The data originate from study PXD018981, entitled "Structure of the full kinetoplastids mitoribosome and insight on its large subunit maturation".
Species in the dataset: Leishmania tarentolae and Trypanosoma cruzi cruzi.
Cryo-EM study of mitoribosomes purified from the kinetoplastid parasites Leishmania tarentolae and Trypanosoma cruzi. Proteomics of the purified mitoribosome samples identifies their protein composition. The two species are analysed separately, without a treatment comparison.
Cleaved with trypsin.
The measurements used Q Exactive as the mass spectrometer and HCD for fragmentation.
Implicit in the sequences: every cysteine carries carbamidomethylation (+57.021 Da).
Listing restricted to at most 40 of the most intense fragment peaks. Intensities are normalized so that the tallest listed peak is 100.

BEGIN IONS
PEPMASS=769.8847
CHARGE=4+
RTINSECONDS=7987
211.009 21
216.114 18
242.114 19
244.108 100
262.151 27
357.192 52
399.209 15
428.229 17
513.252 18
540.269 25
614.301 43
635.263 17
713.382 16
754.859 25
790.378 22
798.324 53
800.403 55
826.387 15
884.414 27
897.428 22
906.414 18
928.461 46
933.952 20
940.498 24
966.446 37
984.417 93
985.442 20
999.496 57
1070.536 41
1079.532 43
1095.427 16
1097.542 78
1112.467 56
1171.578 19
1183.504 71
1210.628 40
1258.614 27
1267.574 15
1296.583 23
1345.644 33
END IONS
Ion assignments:
y2	262.151
y3	399.209
y4	513.252
y5	614.301
y6²⁺	357.192
y7	800.403
y8	928.461
y9	999.496
y10	1070.536
y11	1171.578
y12	1258.614
y13	1345.644
y14²⁺	754.859
y15²⁺	790.378
y17²⁺	884.414
y18²⁺	933.952
b9	826.387
b10	897.428
b12	1097.542
b13	1210.628
b11-H2O	966.446
b12-H2O	1079.532
b12-H2O²⁺	540.269
Proposed peptide: GTGAAMHSIASLIVSTAYSSTAAQSVTNHSR
Match confidence: very strong, 99%
Modified residues: none; Elemental formula: C128H210N40O46S; Theoretical neutral mass: 3075.5044 Da; Precursor error: +1.7 ppm; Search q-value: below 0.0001; Taxon: Leishmania tarentolae; Measured neutral mass: 3075.510 Da